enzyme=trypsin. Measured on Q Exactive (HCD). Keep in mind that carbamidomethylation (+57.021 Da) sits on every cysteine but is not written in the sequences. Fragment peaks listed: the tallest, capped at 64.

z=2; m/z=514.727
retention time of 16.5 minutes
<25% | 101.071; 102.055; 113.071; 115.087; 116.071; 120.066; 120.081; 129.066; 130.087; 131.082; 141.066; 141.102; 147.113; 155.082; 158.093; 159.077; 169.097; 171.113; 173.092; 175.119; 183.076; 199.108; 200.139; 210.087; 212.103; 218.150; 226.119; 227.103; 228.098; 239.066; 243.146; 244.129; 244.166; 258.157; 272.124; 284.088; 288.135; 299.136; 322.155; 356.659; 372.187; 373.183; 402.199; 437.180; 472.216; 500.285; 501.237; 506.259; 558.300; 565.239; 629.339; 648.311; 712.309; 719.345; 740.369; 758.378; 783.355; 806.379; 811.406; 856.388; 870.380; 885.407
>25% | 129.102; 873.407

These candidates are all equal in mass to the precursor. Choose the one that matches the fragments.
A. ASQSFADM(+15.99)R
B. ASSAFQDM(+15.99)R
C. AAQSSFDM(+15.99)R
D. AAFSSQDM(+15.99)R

B, i.e. ASSAFQDM(+15.99)R. Counting the matched b and y ions gives 5 for A, 9 for B, 3 for C and 4 for D.

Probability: 0.99
Fragment matches: 101.071 = immonium Q | 120.081 = immonium F | 131.082 = a2 | 141.066 = b2-H2O | 158.093 = y1-NH3 | 159.077 = b2 | 175.119 = y1 | 228.098 = b3-H2O | 258.157 = y2-CH4SO | 299.136 = b4-H2O | 322.155 = y2 | 356.659 = y5 2+ | 373.183 = y3-CH4SO | 437.180 = y3 | 565.239 = y4 | 648.311 = y5-CH4SO | 712.309 = y5 | 719.345 = y6-CH4SO | 783.355 = y6 | 806.379 = y7-CH4SO | 870.380 = y7